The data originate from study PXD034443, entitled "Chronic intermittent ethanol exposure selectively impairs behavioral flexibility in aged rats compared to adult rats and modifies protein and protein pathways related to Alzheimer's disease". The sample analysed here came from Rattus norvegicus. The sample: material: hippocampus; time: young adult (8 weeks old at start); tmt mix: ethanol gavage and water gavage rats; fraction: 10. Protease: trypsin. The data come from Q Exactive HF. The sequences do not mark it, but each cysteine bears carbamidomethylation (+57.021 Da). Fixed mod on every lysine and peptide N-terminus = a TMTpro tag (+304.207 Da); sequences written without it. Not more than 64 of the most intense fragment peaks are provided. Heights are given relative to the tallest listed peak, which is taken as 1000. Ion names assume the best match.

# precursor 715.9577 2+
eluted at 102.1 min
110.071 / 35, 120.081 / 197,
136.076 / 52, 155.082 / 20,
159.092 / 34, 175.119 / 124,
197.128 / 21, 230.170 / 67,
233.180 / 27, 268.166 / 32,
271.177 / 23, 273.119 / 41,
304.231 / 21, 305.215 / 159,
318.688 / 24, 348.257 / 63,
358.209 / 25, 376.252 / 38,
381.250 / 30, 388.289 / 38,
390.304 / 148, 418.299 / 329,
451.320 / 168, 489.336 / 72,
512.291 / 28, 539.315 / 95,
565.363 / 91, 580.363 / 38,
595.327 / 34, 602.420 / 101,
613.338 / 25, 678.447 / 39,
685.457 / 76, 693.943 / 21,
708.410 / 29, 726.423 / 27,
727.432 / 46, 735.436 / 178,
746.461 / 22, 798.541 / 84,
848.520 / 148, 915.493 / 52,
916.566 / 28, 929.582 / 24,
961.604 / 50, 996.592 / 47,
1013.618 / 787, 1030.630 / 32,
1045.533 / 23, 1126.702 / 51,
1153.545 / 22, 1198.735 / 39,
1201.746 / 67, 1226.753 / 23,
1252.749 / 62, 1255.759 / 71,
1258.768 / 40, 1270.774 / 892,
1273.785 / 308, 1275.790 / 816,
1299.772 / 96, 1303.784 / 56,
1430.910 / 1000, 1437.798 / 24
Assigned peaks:
- 175.119: y1+
- 268.166: internal PGL
- 271.177: y2-NH3+
- 305.215: whole tag
- 381.250: internal PGLL
- 390.304: a1+
- 418.299: b1+
- 512.291: internal PGLLM
- 613.338: internal PGLLMT
- 685.457: b4+
- 746.461: y6+
- 798.541: b5+
- 916.566: y8+
- 929.582: b6+
- 996.592: y9-NH3+
- 1013.618: y9+
- 1030.630: b7+
- 1430.910: precursor+
Candidate: LPGLLMTIIR
Probability correct: 0.99
PTMs: only the fixed ones | Formula: C60[13C]7H120N14[15N]2O15S | Precursor mass error: -0.5 ppm | Backbone bonds with an ion: 7 of 9 | Protein match: Coatomer subunit beta (Copb1, P23514) | Position in protein: 55-64 | Protein's organism: Rattus norvegicus | Measured neutral mass: 1429.901 Da | Order not fixed by the main ion series: G3-L4